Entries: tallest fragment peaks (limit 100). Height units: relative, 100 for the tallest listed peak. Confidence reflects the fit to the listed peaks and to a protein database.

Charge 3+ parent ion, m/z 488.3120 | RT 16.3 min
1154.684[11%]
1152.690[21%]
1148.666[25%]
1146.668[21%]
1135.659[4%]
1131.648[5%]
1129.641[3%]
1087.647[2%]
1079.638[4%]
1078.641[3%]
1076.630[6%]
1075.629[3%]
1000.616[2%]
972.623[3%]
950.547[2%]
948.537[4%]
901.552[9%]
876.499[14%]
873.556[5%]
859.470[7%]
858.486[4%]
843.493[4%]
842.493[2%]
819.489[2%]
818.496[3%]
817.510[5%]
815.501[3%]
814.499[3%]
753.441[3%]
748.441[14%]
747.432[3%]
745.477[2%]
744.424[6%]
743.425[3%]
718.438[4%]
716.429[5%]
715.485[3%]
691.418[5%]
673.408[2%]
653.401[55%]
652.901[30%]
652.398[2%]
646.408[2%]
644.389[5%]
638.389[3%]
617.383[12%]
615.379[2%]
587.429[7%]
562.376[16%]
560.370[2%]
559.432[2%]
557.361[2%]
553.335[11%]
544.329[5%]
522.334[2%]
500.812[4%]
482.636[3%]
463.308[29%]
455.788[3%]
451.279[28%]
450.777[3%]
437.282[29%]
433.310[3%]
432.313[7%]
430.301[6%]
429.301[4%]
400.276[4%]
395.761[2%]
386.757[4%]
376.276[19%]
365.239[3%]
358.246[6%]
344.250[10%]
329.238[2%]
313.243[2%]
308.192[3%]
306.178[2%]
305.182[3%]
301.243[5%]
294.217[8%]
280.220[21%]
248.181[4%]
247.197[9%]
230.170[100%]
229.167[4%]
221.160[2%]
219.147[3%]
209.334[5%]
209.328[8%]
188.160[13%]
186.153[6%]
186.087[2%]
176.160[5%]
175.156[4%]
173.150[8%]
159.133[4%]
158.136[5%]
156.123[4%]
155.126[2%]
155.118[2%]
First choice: (tmt)-K(tmt)QGEVSK(tmt) - near certain
Calculated monoisotopic mass: 1461.9124 Da
Mass error: +1.2 ppm
Explained intensity: 38%
Bond coverage: 6 of 6
From protein: Core histone macro-H2A.1 (MACROH2A1, O75367)
Protein positions: 161-167
Organism: Homo sapiens
Assigned peaks:
- tag ion, 230.170
- y(2), 463.308
- b(4)++, 451.279
- y(1), 376.276
- y(3), 562.376
- y(5), 748.441
- y(6), 876.499
- b(4), 901.552
- b(1)++, 294.217
- b(1), 587.429
- y(6)-NH3, 859.470
- b(2)++, 358.246
- y(4), 691.418
- b(6)++, 544.329
- a(4), 873.556
- b(3)++, 386.757
- y(6)-H2O, 858.486
- b(5)++, 500.812
- b(2), 715.485
- prec-NH3+++, 482.636
- a(5), 972.623
- a(1), 559.432
- b(6), 1087.647
- y(4)-H2O, 673.408
- b(5), 1000.616

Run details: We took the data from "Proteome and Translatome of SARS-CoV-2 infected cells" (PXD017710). This sample is of Homo sapiens origin. Sample conditions: run type: fraction series; material: cells; fraction: 5. The proteins had been digested by trypsin. Instrument used: Q Exactive HF. Fragmentation used: HCD.